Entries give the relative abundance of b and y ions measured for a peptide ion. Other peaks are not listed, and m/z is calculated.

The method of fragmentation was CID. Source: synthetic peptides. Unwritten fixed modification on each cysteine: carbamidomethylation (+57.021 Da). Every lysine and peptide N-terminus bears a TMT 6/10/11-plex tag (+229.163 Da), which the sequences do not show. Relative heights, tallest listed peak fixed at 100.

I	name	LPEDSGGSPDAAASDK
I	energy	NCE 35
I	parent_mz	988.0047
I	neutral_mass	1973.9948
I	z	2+
M/Z | abundance (%) | annotation
----- | ----- | -----
343.254 | 31 | b_1+
376.276 | 48 | y_1+
491.303 | 6 | y_2+
569.350 | 10 | b_3+
578.335 | 16 | y_3+
649.372 | 19 | y_4+
684.377 | 100 | b_4+
720.409 | 15 | y_5+
771.409 | 8 | b_5+
791.446 | 96 | y_6+
816.881 | 36 | y_15++
828.430 | 5 | b_6+
885.452 | 8 | b_7+
906.473 | 4 | y_7+
972.484 | 14 | b_8+
1003.526 | 42 | y_8+
1069.536 | 2 | b_9+
1090.558 | 8 | y_9+
1147.579 | 7 | y_10+
1184.563 | 64 | b_10+
1204.601 | 11 | y_11+
1255.600 | 7 | b_11+
1291.633 | 92 | y_12+
1326.637 | 11 | b_12+
1397.675 | 7 | b_13+
1406.660 | 12 | y_13+
1484.707 | 2 | b_14+
1599.734 | 36 | b_15+
1632.755 | 63 | y_15+

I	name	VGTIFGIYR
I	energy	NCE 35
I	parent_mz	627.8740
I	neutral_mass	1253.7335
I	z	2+
M/Z | abundance (%) | annotation
----- | ----- | -----
328.182 | 2 | y_5++
329.239 | 23 | b_1+
338.182 | 5 | y_2+
386.260 | 8 | b_2+
451.266 | 2 | y_3+
487.308 | 20 | b_3+
508.288 | 11 | y_4+
600.392 | 34 | b_4+
655.356 | 18 | y_5+
747.460 | 21 | b_5+
768.440 | 14 | y_6+
804.482 | 69 | b_6+
869.488 | 11 | y_7+
917.566 | 73 | b_7+
926.509 | 100 | y_8+
1080.629 | 33 | b_8+

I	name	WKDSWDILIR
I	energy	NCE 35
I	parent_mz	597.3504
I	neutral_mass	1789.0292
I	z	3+
M/Z | abundance (%) | annotation
----- | ----- | -----
175.119 | 3 | y_1+
387.257 | 4 | b_2++
401.287 | 2 | y_3+
416.250 | 2 | b_1+
444.771 | 100 | b_3++
488.287 | 6 | b_4++
514.371 | 54 | y_4+
581.326 | 4 | b_5++
629.398 | 4 | y_5+
638.840 | 96 | b_6++
695.382 | 25 | b_7++
751.924 | 31 | b_8++
808.466 | 12 | b_9++
815.477 | 3 | y_6+
902.509 | 27 | y_7+
1017.536 | 2 | y_8+

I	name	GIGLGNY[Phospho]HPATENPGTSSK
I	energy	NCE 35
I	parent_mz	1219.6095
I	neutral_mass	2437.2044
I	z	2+
M/Z | abundance (%) | annotation
----- | ----- | -----
376.276 | 6 | y_1+
400.276 | 6 | b_2+
457.297 | 8 | b_3+
463.308 | 9 | y_2+
550.340 | 10 | y_3+
570.381 | 17 | b_4+
627.403 | 6 | b_5+
645.316 | 1 | b_10++
651.387 | 6 | y_4+
659.346 | 2 | y_11++
708.409 | 9 | y_5+
741.446 | 15 | b_6+
760.361 | 2 | b_12++
805.462 | 82 | y_6+
817.382 | 2 | b_13++
849.390 | 1 | y_13++
894.419 | 1 | b_15++
906.412 | 2 | y_14++
919.505 | 51 | y_7+
934.922 | 5 | y_15++
984.475 | 15 | b_7+
991.465 | 2 | y_16++
1019.975 | 8 | y_17++
1031.975 | 4 | b_18++
1048.547 | 14 | y_8+
1076.517 | 10 | y_18++
1121.534 | 83 | b_8+
1149.595 | 24 | y_9+
1220.632 | 1 | y_10+
1289.624 | 14 | b_10+
1317.685 | 100 | y_11+
1390.672 | 3 | b_11+
1454.744 | 12 | y_12+
1519.714 | 27 | b_12+
1633.757 | 52 | b_13+
1697.773 | 5 | y_13+
1730.810 | 2 | b_14+
1787.832 | 2 | b_15+
1811.816 | 3 | y_14+
1868.838 | 11 | y_15+
1981.922 | 3 | y_16+